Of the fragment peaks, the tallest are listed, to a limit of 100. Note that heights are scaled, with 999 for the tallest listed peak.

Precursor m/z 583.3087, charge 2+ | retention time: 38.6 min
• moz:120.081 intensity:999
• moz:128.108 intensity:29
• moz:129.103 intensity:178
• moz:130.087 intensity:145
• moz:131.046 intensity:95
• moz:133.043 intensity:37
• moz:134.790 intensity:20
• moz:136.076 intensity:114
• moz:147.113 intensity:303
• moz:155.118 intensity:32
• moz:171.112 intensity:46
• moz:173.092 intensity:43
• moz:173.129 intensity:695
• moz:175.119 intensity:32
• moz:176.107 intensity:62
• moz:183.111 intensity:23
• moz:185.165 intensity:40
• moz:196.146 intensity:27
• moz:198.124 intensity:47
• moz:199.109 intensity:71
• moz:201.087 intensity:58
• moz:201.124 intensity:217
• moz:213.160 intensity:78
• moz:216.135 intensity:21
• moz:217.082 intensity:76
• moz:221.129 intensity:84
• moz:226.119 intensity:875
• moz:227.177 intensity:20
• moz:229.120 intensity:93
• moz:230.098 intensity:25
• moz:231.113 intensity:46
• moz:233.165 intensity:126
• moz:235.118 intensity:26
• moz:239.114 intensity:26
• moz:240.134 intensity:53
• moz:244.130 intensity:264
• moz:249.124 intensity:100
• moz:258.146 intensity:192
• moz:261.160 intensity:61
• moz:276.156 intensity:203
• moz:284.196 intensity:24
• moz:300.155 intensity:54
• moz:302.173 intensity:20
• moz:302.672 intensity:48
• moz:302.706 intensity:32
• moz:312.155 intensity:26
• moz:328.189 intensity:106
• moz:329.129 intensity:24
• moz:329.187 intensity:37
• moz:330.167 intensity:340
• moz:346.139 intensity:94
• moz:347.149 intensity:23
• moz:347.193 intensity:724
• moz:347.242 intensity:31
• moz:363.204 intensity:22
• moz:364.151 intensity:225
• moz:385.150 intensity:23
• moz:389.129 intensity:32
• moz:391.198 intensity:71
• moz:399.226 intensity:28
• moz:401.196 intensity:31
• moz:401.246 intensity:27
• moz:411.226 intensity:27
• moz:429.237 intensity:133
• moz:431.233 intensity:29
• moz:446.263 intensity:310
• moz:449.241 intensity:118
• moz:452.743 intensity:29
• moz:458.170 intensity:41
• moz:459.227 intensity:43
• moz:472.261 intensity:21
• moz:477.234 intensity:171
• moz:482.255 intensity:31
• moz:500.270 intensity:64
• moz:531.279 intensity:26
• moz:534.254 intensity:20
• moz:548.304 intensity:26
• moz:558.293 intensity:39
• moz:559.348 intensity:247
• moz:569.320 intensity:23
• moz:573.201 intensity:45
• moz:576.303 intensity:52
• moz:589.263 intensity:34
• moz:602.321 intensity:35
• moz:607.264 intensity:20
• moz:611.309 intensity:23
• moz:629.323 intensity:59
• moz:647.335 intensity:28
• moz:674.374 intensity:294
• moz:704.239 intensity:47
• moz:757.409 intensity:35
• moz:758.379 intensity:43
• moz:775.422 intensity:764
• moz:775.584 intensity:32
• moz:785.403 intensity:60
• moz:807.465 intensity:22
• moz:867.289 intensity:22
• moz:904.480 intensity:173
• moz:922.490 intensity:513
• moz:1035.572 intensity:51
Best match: [+43.0058]-SLFTDLVAEK, fairly confident
Elemental formula: C52H84N12O18; Monoisotopic mass: 1164.6027 Da; Mass error: +0.2 ppm; Explained intensity: 77%; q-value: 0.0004; Protein: Pregnancy zone protein (PZP, P20742); Residues: 71-80; Species: Homo sapiens; Order not fixed by the main ion series: none
Identified fragments:
immonium F	120.081
b2-H2O	226.119
y7	775.422
y3	347.193
y8	922.490
y3-NH3	330.167
y4	446.263
y1	147.113
y6	674.374
b2	244.130
y5	559.348
int(FTD)	364.151
int(DL-CO)	201.124
y2	276.156
y2-H2O	258.146
y1-H2O	129.103
y8-H2O	904.480
int(LFTD)	477.234
y1-NH3	130.087
y4-NH3	429.237
int(LF-CO)	233.165
int(DLV)	328.189
int(FT)	249.124
b1	131.046
int(FTD-H2O)	346.139
int(DL)	229.120
int(FT-CO)	221.129
int(LV)	213.160
int(TD)	217.082
b3	391.198
int(LF)	261.160
int(AE)	201.087
int(VAE)	300.155
y9	1035.572
int(VA)	171.112
int(FT-H2O)	231.113
int(AE-CO)	173.092
int(LV-CO)	185.165
y3-H2O	329.187
y7-H2O	757.409
b5-H2O	589.263
y8-H2O²⁺	452.743
int(DLVA)	399.226
int(LVA)	284.196
a3	363.204
a2	216.135

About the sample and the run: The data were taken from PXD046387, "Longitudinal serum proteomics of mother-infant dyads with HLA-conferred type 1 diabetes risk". Taxon: Homo sapiens. Sample details: material: serum; clinical group: HLA-conferred type 1 diabetes risk; time: time of delivery. enzyme=trypsin. Acquisition: HCD on Q Exactive HF.